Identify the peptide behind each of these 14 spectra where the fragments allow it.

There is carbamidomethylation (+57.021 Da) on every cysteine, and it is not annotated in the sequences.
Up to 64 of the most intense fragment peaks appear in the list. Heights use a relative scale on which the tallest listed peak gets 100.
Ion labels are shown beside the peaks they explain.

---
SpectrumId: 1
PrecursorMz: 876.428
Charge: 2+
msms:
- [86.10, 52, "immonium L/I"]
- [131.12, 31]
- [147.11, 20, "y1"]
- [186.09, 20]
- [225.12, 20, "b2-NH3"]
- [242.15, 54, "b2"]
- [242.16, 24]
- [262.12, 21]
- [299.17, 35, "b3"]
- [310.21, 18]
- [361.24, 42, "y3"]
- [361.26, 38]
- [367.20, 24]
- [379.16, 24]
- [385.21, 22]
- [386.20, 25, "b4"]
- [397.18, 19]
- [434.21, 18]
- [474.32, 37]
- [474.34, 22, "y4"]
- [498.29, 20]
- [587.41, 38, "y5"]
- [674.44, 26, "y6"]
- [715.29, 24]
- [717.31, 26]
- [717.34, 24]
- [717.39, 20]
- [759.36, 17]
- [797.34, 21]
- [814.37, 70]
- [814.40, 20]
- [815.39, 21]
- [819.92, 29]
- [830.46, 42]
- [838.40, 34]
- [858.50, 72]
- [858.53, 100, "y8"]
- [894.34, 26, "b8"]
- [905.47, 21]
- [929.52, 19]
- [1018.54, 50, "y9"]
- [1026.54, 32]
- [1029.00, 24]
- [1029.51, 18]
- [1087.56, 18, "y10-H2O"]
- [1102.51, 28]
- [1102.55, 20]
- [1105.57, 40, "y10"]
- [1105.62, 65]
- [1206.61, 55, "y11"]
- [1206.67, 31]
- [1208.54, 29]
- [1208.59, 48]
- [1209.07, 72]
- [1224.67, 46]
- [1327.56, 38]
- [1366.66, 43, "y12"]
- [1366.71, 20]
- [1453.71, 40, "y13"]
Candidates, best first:
  LQGSCTSCPSSIITLK - 0.99
Source protein: NFU1 iron-sulfur cluster scaffold homolog, mitochondrial (NFU1, Q9UMS0) | Species: Homo sapiens | Precursor neutral mass: 1750.841 Da

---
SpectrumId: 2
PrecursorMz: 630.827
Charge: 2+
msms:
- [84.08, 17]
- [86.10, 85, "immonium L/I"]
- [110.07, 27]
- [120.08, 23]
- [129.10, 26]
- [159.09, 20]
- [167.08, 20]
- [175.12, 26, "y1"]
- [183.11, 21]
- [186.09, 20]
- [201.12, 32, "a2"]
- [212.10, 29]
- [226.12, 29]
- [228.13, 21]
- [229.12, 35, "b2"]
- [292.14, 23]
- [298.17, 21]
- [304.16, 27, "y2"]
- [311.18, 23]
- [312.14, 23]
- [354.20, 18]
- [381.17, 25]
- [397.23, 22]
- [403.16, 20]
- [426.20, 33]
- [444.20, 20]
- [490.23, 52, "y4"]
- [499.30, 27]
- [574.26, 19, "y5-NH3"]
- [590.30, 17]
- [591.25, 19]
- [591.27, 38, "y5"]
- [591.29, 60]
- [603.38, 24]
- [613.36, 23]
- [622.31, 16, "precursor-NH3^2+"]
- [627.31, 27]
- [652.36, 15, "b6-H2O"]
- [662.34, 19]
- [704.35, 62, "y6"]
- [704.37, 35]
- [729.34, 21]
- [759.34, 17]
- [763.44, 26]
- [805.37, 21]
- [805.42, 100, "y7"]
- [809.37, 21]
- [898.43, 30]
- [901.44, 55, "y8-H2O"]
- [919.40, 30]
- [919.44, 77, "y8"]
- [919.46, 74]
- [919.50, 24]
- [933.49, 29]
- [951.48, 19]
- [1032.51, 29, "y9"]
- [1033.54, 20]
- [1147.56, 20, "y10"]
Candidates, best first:
  LDINTLTGEER - 0.99
Source protein: Chromodomain-helicase-DNA-binding protein 7 (CHD7, Q9P2D1) | Species: Homo sapiens | Precursor neutral mass: 1259.639 Da

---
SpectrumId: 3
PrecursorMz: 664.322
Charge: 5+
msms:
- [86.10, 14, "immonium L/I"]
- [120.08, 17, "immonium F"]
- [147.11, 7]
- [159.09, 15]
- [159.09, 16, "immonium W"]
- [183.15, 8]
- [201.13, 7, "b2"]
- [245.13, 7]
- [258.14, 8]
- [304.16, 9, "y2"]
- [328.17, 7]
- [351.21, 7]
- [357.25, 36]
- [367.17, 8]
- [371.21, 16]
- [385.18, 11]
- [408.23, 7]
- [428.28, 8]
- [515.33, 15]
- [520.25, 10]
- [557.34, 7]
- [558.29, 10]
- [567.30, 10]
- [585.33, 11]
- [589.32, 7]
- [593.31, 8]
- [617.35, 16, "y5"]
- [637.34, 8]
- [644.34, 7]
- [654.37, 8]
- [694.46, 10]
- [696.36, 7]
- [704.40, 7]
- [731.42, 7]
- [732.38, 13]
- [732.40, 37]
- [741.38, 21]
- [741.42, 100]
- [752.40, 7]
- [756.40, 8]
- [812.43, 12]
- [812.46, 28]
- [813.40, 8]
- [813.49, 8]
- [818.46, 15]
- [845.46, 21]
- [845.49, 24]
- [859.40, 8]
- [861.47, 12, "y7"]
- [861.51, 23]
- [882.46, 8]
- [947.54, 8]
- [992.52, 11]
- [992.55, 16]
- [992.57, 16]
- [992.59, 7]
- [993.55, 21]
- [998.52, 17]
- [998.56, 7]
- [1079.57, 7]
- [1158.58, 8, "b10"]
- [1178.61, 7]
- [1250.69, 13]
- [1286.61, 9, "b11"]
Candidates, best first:
  TVCIYGHLDVQPAALEDGWDSEPFTLVER - 0.60
Precursor neutral mass: 3316.574 Da

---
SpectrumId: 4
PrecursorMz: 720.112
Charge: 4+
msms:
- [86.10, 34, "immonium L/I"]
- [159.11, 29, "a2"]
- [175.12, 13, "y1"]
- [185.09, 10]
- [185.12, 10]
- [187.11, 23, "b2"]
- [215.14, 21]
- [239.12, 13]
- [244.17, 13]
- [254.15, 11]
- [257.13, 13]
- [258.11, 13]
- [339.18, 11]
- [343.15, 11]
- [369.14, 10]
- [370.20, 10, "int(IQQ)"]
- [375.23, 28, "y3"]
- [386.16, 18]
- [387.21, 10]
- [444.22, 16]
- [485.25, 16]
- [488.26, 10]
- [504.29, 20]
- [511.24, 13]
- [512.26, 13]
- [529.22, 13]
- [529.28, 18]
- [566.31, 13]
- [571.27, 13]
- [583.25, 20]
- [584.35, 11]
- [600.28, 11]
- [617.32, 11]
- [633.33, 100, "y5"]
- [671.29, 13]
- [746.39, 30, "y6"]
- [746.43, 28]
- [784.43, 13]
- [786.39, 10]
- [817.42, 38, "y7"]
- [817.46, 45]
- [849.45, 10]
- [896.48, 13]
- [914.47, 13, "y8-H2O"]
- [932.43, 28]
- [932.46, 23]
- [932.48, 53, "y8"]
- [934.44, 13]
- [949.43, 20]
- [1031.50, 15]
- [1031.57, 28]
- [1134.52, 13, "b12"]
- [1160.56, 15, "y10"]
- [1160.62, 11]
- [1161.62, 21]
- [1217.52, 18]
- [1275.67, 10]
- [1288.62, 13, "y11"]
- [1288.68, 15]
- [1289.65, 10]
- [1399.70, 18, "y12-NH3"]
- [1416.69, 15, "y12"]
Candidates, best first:
  SVTTSASGSENLTLIQQEVDALEELSR - 0.90
Source protein: Golgi pH regulator A (GPR89A, B7ZAQ6) | Species: Homo sapiens | Precursor neutral mass: 2876.419 Da

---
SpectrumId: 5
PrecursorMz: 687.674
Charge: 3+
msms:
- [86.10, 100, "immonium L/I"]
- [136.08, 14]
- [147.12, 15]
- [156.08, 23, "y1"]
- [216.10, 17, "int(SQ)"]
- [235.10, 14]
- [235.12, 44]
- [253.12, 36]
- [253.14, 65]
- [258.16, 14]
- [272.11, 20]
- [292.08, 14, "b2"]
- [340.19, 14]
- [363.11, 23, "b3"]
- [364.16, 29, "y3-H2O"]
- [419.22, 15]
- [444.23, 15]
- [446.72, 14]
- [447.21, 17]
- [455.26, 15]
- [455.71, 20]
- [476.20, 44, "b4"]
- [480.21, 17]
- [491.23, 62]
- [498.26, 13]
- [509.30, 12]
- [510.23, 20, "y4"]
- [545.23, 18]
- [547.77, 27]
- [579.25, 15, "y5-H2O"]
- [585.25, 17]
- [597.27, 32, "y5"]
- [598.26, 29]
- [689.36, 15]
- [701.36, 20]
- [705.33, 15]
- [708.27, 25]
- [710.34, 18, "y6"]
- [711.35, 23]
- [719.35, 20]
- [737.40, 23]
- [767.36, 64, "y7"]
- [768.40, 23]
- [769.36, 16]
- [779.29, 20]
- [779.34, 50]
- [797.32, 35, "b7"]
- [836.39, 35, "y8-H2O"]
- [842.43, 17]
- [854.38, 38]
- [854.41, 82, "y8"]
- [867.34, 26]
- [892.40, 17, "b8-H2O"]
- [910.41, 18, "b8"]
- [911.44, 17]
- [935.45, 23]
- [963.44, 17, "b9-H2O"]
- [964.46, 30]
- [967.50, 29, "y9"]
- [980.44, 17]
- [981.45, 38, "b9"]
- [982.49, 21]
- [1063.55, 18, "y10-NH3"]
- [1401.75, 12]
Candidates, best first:
  MCALYASLALLSGLSQEPH - 0.99
Source protein: Gasdermin-D (GSDMD, P57764) | Species: Homo sapiens | Precursor neutral mass: 2060.000 Da

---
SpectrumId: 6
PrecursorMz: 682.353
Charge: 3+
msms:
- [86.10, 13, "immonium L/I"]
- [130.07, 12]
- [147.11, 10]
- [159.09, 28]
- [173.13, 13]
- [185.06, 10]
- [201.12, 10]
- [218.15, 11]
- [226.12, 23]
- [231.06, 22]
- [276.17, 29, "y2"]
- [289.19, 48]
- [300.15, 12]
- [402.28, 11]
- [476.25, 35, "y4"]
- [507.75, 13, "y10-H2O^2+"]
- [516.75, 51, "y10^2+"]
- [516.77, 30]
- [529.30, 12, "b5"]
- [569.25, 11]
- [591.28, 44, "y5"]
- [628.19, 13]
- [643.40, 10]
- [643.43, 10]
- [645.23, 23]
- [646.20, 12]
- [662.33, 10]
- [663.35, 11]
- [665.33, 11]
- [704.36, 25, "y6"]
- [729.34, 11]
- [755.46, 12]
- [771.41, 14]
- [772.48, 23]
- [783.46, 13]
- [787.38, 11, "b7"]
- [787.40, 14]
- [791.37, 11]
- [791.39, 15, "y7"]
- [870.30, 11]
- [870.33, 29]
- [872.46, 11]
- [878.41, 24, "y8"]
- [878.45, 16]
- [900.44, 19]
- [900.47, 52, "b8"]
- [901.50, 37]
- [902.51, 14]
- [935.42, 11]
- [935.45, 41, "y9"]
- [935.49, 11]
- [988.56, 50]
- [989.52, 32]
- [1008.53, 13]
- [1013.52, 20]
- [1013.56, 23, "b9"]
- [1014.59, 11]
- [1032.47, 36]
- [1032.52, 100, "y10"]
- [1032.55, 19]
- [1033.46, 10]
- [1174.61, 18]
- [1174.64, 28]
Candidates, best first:
  TEGKIEELLPGSSIDAETR - 0.99
Source protein: Serpin B9 (SERPINB9, P50453) | Species: Homo sapiens | Precursor neutral mass: 2044.037 Da

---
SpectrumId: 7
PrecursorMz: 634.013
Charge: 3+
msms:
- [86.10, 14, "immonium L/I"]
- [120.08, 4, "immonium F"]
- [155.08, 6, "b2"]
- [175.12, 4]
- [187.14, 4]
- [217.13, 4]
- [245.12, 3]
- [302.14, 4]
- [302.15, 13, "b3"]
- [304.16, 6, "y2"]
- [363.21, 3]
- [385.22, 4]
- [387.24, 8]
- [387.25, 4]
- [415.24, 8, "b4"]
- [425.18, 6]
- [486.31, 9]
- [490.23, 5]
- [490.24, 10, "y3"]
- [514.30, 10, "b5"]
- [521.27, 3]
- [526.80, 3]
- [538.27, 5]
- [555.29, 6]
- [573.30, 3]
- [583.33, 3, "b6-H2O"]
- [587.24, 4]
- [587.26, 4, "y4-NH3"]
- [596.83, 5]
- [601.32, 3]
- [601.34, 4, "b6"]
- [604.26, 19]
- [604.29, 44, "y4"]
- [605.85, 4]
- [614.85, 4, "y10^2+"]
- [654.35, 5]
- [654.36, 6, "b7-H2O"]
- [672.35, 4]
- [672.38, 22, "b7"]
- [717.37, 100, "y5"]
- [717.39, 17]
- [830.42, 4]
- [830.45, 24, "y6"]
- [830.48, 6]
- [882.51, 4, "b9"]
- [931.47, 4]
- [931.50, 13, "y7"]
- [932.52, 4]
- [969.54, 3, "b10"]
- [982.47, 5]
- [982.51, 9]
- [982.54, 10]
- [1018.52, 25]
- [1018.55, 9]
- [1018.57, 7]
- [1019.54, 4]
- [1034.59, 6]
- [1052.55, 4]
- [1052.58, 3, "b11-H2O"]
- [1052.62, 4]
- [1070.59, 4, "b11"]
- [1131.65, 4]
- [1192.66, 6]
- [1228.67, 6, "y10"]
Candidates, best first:
  GPFLVSAPLSTIINWER - 0.99
Precursor neutral mass: 1899.017 Da

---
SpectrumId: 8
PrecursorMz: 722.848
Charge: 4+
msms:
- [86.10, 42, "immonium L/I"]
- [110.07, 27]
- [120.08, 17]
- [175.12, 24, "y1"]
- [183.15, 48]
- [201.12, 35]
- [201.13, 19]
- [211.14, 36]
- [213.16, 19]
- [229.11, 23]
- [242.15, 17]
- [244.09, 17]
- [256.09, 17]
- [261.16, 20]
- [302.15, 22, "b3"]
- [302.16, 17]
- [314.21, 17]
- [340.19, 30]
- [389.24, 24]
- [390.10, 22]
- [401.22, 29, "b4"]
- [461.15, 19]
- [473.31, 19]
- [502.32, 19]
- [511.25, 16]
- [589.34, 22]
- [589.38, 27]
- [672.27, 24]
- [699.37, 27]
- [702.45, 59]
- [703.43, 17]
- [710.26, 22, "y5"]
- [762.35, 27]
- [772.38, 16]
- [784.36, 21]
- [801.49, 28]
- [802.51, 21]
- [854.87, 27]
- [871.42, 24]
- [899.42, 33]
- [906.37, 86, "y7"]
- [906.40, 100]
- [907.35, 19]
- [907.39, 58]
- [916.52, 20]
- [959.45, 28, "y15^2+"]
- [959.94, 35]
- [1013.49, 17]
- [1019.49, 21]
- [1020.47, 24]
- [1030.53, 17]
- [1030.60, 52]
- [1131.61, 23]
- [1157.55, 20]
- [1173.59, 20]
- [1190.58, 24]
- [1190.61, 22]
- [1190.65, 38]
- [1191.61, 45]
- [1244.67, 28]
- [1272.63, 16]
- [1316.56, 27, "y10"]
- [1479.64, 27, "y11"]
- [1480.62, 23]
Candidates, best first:
  GIMVLAGDTLPIEVYCHLPVMCEDR - 0.90
Source protein: H/ACA ribonucleoprotein complex subunit 2 (NHP2, Q9NX24) | Species: Homo sapiens | Precursor neutral mass: 2887.363 Da

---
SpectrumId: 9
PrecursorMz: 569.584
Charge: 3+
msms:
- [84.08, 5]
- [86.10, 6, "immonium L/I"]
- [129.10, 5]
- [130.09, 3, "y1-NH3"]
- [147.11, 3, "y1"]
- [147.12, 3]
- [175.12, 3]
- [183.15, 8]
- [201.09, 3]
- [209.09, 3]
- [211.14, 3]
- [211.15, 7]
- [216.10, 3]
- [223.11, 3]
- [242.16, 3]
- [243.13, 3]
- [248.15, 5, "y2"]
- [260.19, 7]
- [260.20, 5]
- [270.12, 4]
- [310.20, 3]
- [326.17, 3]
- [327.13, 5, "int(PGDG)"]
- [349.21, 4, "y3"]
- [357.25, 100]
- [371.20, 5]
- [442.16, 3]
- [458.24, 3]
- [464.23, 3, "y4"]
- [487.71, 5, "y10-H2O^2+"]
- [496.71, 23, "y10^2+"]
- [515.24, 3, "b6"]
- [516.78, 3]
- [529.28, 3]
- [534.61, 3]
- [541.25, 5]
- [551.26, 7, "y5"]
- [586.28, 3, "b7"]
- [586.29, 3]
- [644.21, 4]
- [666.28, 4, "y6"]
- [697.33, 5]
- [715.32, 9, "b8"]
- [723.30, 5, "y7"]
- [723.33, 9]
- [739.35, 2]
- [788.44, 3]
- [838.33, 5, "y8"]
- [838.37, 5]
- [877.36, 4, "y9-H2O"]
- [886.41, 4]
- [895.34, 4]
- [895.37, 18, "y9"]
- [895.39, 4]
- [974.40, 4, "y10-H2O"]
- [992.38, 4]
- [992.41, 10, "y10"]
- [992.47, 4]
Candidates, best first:
  AGLESGAEPGDGDSDTTK - 0.99
Source protein: H/ACA ribonucleoprotein complex subunit DKC1 (DKC1, O60832) | Species: Homo sapiens | Precursor neutral mass: 1705.730 Da

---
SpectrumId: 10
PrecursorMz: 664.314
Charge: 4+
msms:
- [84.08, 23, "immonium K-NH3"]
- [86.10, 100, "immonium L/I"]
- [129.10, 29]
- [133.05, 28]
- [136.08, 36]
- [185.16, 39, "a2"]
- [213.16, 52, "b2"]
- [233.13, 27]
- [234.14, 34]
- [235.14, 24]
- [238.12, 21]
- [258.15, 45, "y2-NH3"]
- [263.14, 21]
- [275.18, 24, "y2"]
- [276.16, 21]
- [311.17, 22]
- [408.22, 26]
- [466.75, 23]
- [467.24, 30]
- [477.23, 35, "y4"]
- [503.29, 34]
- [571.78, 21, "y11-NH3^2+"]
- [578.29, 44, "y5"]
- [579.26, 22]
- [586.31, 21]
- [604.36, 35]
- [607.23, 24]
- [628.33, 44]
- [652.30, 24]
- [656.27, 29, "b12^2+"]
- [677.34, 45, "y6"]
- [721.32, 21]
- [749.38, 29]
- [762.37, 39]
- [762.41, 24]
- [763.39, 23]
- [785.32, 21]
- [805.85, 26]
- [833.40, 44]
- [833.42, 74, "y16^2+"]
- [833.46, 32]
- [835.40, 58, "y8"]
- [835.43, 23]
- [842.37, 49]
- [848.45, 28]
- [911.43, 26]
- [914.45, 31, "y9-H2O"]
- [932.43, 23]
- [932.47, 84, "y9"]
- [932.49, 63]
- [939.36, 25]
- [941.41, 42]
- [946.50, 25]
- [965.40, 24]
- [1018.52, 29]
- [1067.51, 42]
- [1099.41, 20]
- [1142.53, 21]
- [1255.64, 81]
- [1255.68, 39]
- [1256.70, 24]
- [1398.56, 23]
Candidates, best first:
  LVCSGENDNHGQIANLPSAVTSDQK - 0.90
Source protein: Protein ELYS (AHCTF1, Q8WYP5) | Species: Homo sapiens | Precursor neutral mass: 2653.227 Da

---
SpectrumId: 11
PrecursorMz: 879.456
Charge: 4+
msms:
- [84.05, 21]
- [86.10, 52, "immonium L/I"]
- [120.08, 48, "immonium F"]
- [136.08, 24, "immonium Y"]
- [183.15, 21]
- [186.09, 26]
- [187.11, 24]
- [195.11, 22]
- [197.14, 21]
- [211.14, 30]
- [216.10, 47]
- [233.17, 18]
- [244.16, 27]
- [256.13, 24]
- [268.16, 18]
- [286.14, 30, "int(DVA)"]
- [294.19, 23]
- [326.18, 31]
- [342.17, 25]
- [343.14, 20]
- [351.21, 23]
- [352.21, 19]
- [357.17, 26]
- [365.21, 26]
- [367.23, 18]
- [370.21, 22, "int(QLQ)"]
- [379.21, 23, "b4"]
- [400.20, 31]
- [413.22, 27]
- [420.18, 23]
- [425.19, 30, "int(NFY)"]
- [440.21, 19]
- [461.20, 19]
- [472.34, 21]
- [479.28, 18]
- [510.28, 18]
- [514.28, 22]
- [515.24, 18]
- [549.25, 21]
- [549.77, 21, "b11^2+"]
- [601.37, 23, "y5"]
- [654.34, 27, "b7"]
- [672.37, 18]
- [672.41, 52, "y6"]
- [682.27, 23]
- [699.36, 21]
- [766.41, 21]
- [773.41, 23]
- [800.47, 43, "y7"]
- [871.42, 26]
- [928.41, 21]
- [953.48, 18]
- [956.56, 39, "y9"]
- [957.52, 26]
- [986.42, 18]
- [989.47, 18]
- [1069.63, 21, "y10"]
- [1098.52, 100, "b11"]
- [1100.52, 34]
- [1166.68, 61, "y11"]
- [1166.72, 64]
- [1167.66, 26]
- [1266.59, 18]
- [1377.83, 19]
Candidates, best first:
  VAAHFGATDLDVANFYVSQLQTPIGVQAEALLR - 0.90
Source protein: Gem-associated protein 7 (GEMIN7, Q9H840) | Species: Homo sapiens | Precursor neutral mass: 3513.795 Da

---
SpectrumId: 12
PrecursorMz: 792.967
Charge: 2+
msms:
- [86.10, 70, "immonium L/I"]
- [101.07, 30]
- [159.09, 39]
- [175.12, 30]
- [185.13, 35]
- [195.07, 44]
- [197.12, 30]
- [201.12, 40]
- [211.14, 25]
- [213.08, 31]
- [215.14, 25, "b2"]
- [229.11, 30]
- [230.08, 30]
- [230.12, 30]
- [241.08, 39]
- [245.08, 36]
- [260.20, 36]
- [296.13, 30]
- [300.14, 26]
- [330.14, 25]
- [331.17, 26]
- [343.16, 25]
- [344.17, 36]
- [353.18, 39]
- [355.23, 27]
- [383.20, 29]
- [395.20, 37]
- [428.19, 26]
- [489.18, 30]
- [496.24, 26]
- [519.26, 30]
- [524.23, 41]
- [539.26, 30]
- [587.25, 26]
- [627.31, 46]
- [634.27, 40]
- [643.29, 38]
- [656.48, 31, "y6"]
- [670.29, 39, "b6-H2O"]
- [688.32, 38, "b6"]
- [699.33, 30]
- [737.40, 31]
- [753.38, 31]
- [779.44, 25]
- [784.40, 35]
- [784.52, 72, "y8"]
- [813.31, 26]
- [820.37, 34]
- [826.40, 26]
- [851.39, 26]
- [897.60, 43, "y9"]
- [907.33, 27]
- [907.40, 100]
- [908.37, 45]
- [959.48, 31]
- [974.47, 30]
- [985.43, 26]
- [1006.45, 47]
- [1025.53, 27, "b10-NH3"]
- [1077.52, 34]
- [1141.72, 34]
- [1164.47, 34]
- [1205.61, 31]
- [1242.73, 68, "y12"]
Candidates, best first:
  LTQTDELGALLAVLK - 0.90
Source protein: HEAT repeat-containing protein 6 (HEATR6, Q6AI08) | Species: Homo sapiens | Precursor neutral mass: 1583.919 Da

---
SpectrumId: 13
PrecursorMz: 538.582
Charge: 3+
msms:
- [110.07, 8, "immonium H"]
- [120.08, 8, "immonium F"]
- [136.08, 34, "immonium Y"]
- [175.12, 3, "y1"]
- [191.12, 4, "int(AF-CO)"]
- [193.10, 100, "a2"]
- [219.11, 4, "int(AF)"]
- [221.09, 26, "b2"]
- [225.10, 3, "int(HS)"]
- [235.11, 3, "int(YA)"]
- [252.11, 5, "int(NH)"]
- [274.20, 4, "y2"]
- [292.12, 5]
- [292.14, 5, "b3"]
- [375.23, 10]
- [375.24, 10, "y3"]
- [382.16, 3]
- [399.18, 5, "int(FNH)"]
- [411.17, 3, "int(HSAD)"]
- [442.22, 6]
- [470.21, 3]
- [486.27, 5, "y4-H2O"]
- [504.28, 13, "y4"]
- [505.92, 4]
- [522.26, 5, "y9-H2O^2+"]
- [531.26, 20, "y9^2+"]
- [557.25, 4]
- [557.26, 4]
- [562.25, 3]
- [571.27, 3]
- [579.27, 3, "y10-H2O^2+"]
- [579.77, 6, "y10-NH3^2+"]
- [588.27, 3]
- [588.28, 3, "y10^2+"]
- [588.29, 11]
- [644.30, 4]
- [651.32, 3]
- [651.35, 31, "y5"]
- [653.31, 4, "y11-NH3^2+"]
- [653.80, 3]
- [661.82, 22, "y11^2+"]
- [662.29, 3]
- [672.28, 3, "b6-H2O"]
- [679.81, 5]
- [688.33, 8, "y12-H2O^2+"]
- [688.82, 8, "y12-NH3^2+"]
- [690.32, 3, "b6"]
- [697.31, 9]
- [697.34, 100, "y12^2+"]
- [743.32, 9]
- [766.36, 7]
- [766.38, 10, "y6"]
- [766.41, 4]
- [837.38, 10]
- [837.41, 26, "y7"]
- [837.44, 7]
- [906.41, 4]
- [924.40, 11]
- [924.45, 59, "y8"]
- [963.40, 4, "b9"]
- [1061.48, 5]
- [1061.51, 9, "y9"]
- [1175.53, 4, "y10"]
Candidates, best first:
  GYAFNHSADFETVR - 0.99
Source protein: Actin-related protein 2 (ACTR2, P61160) | Species: Homo sapiens | Precursor neutral mass: 1612.724 Da

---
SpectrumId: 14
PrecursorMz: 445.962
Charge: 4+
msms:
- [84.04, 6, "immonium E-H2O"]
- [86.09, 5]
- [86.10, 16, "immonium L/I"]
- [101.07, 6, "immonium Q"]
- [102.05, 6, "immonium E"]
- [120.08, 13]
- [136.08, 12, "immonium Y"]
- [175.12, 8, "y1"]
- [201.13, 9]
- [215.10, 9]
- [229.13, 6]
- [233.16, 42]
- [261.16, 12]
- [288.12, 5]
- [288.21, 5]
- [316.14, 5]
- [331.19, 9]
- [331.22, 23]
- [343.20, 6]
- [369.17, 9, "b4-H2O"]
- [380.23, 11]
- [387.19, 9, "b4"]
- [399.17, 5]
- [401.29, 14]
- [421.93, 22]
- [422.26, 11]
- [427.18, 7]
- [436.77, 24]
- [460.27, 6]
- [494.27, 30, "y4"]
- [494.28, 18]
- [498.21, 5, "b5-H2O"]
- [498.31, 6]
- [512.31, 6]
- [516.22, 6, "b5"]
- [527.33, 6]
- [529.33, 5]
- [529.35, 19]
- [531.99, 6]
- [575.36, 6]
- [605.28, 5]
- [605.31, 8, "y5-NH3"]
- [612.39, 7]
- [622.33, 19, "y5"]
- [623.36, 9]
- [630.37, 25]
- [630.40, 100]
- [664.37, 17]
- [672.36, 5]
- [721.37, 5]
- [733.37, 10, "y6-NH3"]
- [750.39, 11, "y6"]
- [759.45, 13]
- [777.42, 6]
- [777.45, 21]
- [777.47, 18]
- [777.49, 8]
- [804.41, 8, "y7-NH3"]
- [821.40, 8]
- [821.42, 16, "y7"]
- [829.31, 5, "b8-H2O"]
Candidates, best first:
  VDATEESDLAQQYGVR - 0.90
Source protein: Protein disulfide-isomerase (P4HB, P07237) | Species: Homo sapiens | Precursor neutral mass: 1779.819 Da

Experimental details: The sample analysed here came from Homo sapiens. Tryptic peptides from 4 µg cell lysate, injected onto 2 m monolithic silica C18 capillary column (100 µm i.d.), 8 h gradient at 500 nL/min, TripleTOF 5600. The digesting enzyme was trypsin. Which instrument? TripleTOF 5600.